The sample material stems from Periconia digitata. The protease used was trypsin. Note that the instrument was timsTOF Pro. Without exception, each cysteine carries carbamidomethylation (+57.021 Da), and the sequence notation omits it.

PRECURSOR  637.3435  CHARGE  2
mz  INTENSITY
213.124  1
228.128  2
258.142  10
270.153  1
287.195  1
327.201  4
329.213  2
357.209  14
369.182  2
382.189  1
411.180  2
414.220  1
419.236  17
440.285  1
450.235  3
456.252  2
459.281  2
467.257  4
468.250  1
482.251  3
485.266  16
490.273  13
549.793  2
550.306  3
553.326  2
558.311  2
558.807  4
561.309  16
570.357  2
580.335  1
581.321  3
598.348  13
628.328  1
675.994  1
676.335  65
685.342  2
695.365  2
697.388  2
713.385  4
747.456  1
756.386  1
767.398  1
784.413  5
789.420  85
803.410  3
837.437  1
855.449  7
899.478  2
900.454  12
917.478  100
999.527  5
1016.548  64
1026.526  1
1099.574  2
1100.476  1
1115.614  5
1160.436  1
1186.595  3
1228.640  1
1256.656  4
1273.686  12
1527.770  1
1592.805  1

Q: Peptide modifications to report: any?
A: No, there is none to report.

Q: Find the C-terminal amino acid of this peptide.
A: Arginine [R].

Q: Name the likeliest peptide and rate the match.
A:
* SAVVQIDAAPFR - firm, 99%

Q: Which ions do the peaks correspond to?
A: 917.48 is y8 | 789.42 is y7 | 676.34 is y6 | 1016.55 is y9 | 419.24 is y3 | 485.27 is b5 | 561.31 is y5 | 357.21 is b4 | 598.35 is b6 | 490.27 is y4 | 900.45 is y8-NH3 | 1273.69 is p | 258.14 is b3 | 855.45 is b9 | 1115.61 is y10 | 999.53 is y9-NH3 | 784.41 is b8 | 467.26 is b5-H2O | 327.20 is int. VVQ | 713.39 is b7 | 450.24 is y8-H2O^2+ | 581.32 is b6-NH3 | 329.21 is a4 | 558.31 is y10^2+ | 570.36 is a6 | 1099.57 is b11 | 695.37 is b7-H2O | 899.48 is y8-H2O | 549.79 is y10-NH3^2+ | 628.33 is p-H2O^2+ | 837.44 is b9-H2O | 580.34 is b6-H2O | 767.40 is b8-NH3 | 440.29 is int. VVQI